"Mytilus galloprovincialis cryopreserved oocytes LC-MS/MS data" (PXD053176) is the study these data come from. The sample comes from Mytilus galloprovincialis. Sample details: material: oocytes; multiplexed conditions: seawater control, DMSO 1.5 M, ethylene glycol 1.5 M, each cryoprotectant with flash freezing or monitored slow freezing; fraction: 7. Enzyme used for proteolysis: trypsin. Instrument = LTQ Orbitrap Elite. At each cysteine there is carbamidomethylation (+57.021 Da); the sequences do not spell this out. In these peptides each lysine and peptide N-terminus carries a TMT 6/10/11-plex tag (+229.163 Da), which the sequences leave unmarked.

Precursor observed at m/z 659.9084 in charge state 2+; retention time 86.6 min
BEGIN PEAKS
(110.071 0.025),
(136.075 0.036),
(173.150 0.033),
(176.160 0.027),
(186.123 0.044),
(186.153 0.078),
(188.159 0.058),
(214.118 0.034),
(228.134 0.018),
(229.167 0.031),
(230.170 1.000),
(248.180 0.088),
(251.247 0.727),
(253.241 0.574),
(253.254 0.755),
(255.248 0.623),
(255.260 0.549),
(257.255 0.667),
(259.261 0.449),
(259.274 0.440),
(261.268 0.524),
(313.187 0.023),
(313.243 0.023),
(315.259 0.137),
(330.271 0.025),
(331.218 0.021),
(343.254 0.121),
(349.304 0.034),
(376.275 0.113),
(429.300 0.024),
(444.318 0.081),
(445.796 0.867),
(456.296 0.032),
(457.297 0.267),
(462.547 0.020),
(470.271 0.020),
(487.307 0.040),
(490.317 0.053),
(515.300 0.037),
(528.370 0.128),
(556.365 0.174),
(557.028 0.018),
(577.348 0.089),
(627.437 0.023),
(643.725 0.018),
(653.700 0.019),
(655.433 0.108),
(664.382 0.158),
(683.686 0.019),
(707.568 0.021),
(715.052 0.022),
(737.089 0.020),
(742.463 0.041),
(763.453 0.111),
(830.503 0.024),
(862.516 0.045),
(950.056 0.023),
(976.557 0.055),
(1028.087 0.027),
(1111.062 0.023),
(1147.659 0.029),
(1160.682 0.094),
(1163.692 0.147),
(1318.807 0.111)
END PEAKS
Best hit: INVVSSNK, probability 0.99
Modified residues: only the fixed ones; Backbone bonds with an ion: 7 of 7; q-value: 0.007; Protein match: Hemicentin (MGAL_10B047027, A0A8B6FU41); Protein's organism: Mytilus galloprovincialis; Observed mass: 1317.802 Da; Termini: one end was not made by the enzyme; Residues the ladder does not order: none
Matched peaks:
  230.170 cleaved tag
  315.259 a1+
  343.254 b1+
  376.275 y1+
  429.300 a2+
  457.297 b2+
  490.317 y2+
  528.370 a3+
  556.365 b3+
  577.348 y3+
  627.437 a4+
  655.433 b4+
  664.382 y4+
  742.463 b5+
  763.453 y5+
  862.516 y6+
  976.557 y7+
  1318.807 parent+